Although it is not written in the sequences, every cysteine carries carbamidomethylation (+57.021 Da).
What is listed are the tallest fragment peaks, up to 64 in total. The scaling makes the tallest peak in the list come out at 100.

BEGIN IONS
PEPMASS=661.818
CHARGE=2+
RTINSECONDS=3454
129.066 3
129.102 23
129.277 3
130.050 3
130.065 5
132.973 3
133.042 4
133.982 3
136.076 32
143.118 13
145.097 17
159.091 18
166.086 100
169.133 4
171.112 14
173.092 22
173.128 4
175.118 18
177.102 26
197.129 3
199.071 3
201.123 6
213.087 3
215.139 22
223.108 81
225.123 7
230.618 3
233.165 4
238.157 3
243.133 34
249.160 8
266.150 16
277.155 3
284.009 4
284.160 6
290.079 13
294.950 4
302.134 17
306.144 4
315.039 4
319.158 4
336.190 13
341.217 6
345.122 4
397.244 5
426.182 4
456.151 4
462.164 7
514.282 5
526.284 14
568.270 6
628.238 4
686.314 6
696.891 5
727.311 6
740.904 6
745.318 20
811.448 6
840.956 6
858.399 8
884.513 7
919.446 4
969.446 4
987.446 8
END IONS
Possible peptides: not identified

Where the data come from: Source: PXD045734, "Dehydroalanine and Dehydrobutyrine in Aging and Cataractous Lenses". The biological material was derived from Homo sapiens. Experimental condition: material: lens fiber cells; extract: urea-insoluble fraction; lens region: inner nucleus. Digestion protease: trypsin. How were the spectra acquired? On Q Exactive, using HCD.